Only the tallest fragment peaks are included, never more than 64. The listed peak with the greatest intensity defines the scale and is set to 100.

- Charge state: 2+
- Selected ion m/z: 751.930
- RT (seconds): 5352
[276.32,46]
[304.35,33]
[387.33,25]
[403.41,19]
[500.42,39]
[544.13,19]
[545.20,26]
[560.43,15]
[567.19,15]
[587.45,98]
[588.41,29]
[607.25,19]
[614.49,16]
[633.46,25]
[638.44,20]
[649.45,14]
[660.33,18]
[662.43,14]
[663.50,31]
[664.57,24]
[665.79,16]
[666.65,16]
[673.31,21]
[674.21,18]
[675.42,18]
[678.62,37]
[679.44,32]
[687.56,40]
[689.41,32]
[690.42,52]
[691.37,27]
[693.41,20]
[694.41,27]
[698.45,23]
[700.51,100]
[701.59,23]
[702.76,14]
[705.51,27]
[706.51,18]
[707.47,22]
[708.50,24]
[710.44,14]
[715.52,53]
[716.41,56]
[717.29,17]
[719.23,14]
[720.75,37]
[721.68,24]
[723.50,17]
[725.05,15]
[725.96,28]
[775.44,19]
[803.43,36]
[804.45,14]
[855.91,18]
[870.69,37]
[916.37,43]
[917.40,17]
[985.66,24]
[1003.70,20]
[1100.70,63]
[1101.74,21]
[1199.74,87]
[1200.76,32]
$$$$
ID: (cam)-VFVDDGLISLIVR
Reliability: medium
Measured neutral mass: 1501.845 Da
Fragment ions:
387.33	y3
500.42	y4
587.45	y5
700.51	y6
870.69	y8
985.66	y9
1100.70	y10
1199.74	y11
304.35	b2
403.41	b3
633.46	b5
690.42	b6
803.43	b7
1003.70	b9
276.32	a2
775.44	a7
588.41	y5 iso1
691.37	b6 iso1
701.59	y6 iso1
804.45	b7 iso1
1101.74	y10 iso1
1200.76	y11 iso1

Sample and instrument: Derived from Drosophila melanogaster. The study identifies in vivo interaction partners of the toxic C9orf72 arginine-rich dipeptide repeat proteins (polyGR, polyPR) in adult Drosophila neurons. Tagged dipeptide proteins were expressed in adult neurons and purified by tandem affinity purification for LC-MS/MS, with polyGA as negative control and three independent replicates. Experimental condition: material: brain (adult neurons); genotype: elavGS-driven polyPR (90-100 repeats) with GSTAP tag; treatment: bait: polyPR; extract: tandem affinity purification (GSTAP). Cleaved with trypsin. Fragmentation was carried out by CID, with LTQ Orbitrap Velos as the instrument. Low-resolution MS/MS; allow 0.5 m/z on fragment masses.